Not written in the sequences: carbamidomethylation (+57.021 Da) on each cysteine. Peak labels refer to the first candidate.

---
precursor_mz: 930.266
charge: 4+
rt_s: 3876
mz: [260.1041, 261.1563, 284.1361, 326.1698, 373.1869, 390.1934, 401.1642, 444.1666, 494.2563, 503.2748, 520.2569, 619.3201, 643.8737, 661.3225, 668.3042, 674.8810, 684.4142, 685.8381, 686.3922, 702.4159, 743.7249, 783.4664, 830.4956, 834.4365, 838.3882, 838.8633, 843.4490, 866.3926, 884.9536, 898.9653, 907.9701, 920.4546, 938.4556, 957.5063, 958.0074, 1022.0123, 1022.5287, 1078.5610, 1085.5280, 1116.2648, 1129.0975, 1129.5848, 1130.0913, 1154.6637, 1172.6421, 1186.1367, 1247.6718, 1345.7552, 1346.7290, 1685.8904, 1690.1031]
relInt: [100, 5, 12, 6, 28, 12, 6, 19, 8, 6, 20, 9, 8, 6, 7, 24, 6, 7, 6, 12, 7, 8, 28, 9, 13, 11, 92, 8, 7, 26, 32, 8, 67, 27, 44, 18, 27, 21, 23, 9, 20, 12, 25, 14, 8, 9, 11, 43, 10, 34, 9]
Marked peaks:
- 390.1934: y3 +QDK
- 503.2748: y4 +I
- 702.4159: y6 +AK
- 830.4956: y7 +K
- 1172.6421: y10 +ENV
- 1685.8904: y15
- 843.4490: y15++
- 907.9701: y16++ +E
- 957.5063: y17++ +V
- 1022.0123: y18++ +E
- 1078.5610: y19++ +L
- 1129.0975: y20++ +T
- 260.1041: b2 +MQ
- 373.1869: b3 +I
- 520.2569: b4 +F
- 619.3201: b5 +V
- 674.8810: b12++
- 1154.6637: y10-H2O
- 834.4365: y15-H2O++
- 898.9653: y16-H2O++
- 261.1563: internal IF
- 326.1698: internal VEP
- 401.1642: internal PSDT
- 958.0074: y17++ isotope
Proposed peptide: MQIFVKTLTGKTITLEVEPSDTIENVKAKIQDK
Conf.: fairly confident, 90%
Also possible: n/a
Molecular formula: C165H281N41O53S | Bonds covered: 16 of 32 | Measured neutral mass: 3717.035 Da | Order not fixed by the main ion series: M1-Q2, K6-T12, P19-I23, E24-V26, A28-K29, Q31-K33

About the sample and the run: Taxonomy: Homo sapiens. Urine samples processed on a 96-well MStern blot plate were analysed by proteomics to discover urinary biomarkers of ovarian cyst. Recorded for this sample: material: urine; method: MStern blot, Q Exactive, 75 min gradient, DDA. The peptides come from proteins digested with trypsin. Ion dissociation was performed by HCD.